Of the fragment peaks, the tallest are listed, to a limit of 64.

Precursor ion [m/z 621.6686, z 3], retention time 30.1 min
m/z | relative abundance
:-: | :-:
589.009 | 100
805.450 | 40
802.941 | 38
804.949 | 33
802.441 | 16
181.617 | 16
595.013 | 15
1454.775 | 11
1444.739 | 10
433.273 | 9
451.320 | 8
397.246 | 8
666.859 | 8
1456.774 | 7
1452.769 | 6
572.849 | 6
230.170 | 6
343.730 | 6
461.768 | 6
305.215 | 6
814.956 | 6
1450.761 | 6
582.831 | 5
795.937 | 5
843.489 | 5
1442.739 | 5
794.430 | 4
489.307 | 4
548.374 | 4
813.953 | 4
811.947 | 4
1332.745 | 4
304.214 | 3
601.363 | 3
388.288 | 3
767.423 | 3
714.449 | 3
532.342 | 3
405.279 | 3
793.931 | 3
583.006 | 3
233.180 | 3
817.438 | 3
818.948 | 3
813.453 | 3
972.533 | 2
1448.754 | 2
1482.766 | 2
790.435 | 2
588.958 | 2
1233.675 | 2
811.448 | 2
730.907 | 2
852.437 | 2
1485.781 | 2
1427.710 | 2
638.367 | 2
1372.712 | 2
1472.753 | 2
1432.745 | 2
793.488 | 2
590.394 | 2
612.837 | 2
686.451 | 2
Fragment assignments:
mz,ion
451.320,y1 +K[TMTpro]
304.214,y2²⁺ +R
793.488,y4 +GE
397.246,y4²⁺
461.768,y5²⁺ +E
582.831,y7²⁺ +IE
433.273,b1 +[TMTpro]-Q
532.342,b2 +V
590.394,y2-NH3
1233.675,y8-H3PO4
1332.745,y9-H3PO4
601.363,b3-H3PO4
714.449,b4-H3PO4
843.489,b5-H3PO4
972.533,b6-H3PO4
405.279,a1
589.009,precursor-H3PO4³⁺
305.215,cleaved tag
Leading candidate: [TMTpro]-QVS[Phospho]IEEGERK[TMTpro] (confidence 0.99)
Modified residues: a TMTpro tag on the N-terminus, phosphorylation on S3 and a TMTpro tag on K10
Elemental formula: C64[13C]14H134N17[15N]4O28P
Intensity explained: 36%
Cleavages seen: 7 of 9
Organism: Mus musculus
Measured neutral mass: 1861.984 Da

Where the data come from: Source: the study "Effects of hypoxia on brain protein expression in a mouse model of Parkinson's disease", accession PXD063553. Source organism: Mus musculus. Recorded for this sample: strain: C57BL/6J; material: substantia nigra; extract: phosphopeptide enrichment (Fe-NTA); method: TMTpro multiplex, Orbitrap LC-MS/MS; mixed conditions: alpha-synuclein monomer or preformed fibril injection, normoxia (21% oxygen) or hypoxia (11% oxygen). Protease used: trypsin. These are HCD spectra.